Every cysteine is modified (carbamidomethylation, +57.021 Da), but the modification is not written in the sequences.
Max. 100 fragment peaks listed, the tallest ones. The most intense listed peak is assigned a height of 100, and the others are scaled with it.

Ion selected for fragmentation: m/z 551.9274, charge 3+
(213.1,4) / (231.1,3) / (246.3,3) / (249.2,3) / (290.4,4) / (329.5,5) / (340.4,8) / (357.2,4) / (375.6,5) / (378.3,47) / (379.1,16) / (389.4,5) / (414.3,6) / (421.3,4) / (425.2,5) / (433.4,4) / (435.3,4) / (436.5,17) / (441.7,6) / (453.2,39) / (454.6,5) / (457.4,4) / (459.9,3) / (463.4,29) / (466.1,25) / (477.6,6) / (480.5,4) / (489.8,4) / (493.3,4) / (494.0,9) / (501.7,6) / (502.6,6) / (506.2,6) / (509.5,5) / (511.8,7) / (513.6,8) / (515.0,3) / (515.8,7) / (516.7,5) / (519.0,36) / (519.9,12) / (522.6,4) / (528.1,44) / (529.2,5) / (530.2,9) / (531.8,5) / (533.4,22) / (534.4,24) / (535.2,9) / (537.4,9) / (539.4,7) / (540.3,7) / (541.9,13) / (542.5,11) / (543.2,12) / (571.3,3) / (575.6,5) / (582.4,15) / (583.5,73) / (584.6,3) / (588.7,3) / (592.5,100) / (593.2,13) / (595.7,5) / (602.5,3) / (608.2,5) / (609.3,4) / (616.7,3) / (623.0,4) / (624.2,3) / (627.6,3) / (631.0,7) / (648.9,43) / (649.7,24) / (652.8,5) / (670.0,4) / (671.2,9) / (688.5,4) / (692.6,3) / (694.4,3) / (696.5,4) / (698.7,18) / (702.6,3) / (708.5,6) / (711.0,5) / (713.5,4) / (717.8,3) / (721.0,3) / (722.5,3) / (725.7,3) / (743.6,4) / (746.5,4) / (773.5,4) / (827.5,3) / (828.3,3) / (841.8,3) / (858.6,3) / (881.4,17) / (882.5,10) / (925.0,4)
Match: EEVIEEVASPKS(ph)EK [60%] / EEVIEEVAS(ph)PKSEK [40%]
The site of the modification is ambiguous.
Taxon: Arabidopsis thaliana
Fragment annotation (best match): y4 (571.3), y6(2+) (378.3), y8(2+) (463.4), y9(2+) (528.1), y10(2+) (592.5), y11(2+) (648.9), y12(2+) (698.7), y12(3+) (466.1), b9(2+) (494.0), b10(2+) (542.5), y10-H3PO4(2+) (543.2), b4-H2O (453.2), b5-H2O (582.4), b8-H2O (881.4), b10-H2O(2+) (533.4), b8-H2O isotope (882.5)

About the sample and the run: Species of origin: Arabidopsis thaliana. Conditions of this sample: strain: Columbia-0; genotype: wild type; time: 10 d growth, 5 min treatment; medium: modified Murashige and Skoog liquid medium with 1% sucrose; extract: soluble fraction, phosphopeptides enriched by TiO2; fraction: SCX fraction 8. Tandem mass spectra were obtained on LTQ Orbitrap. The fragment scans are low resolution (about ±0.5 m/z).